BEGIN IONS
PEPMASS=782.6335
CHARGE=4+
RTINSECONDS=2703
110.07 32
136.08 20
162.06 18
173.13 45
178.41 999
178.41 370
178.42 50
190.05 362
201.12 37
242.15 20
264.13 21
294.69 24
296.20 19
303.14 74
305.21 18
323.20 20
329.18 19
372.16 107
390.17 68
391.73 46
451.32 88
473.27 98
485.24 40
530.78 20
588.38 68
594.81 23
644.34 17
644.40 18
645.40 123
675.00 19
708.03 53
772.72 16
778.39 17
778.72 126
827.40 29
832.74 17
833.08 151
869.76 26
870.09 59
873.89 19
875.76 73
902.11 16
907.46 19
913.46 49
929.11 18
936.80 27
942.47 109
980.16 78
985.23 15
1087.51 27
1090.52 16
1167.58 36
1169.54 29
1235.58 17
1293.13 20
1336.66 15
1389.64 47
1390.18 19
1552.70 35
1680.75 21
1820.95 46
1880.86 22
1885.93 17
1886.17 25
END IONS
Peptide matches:
- [Acetyl]-M[Oxidation]LSLQYPDVYRDETAVQDYHGHK[TMTpro] (99%)
Modifications: acetylation on the N-terminus, oxidation on M1 and a TMTpro tag on K23; Formula: C132[13C]7H208N34[15N]2O44S; Calculated mass: 3126.5041 Da; Error: +0.2 ppm; Intensity explained: 50%; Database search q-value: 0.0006; Protein: Prolyl endopeptidase (PREP, P48147); Protein positions: 1-23; Precursor neutral mass: 3126.505 Da; Order not shown by the fragments: P7-D8, Y10-A15
Peak identities: 190.05 is b1 | 833.08 is y18 3+ | 778.72 is y17 3+ | 645.40 is y3 | 942.47 is y21 3+ | 372.16 is b3-H2O | 473.27 is y5 2+ | 451.32 is y1 | 980.16 is y22 3+ | 303.14 is b2 | 875.76 is y19 3+ | 390.17 is b3 | 588.38 is y2 | 708.03 is y15 3+ | 913.46 is y20 3+ | 391.73 is y4 2+ | 173.13 is int LS-CO | 485.24 is b4-H2O | 201.12 is int LS | 1167.58 is y17 2+ | 110.07 is immonium H | 1087.51 is b9-H2O | 294.69 is y2 2+ | 594.81 is y7 2+ | 136.08 is immonium Y | 242.15 is int LQ | 530.78 is y6 2+ | 323.20 is y3 2+ | 675.00 is y14 3+ | 329.18 is int SLQ | 305.21 is tag ion | 162.06 is a1 | 644.34 is y8 2+

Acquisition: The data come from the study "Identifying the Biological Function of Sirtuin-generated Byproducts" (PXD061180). In terms of species, the sample is from Homo sapiens. Recorded for this sample: strain: HCT116; material: cell lysate; extract: soluble fraction after 48-58 °C heat gradient; multiplexed treatments: water control, O-acetyl-ADP-ribose, ADP-ribose, nicotinamide, NAD, AMP (1 mM each). Cleaved with trypsin. The measurements used Orbitrap Fusion Lumos as the mass spectrometer and HCD for fragmentation.